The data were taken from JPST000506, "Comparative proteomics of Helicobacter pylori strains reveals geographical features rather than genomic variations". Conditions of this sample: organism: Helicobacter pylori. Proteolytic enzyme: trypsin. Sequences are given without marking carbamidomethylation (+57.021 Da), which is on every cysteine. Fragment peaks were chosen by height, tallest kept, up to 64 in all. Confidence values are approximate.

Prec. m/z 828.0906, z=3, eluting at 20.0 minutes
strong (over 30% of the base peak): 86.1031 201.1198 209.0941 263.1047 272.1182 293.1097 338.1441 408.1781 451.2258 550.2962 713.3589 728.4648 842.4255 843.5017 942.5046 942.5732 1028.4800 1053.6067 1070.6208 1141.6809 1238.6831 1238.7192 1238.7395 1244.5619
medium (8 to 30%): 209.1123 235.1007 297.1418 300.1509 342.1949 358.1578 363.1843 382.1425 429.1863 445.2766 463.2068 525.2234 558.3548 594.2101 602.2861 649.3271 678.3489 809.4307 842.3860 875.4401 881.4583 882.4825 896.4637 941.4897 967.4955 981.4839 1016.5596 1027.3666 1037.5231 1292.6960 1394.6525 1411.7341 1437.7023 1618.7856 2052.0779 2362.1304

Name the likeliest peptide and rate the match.
AHELVYEWDTPAQVDGILNALK
ID confidence: 0.90

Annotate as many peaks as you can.
550.30 [b5], 843.50 [y8], 942.57 [y9], 728.46 [y7], 338.14 [b3], 1244.56 [b10], 713.36 [b6], 1238.72 [y12], 1028.48 [b8], 451.23 [b4], 1070.62 [y10], 1053.61 [y10-17], 558.35 [y5], 1394.65 [b12-18], 445.28 [y4]

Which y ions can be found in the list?
y4, y5, y7, y8, y9, y10 and y12.

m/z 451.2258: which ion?
m/z 451.2258 is identified as b4, representing the first 4 residues (AHEL), charge 1+.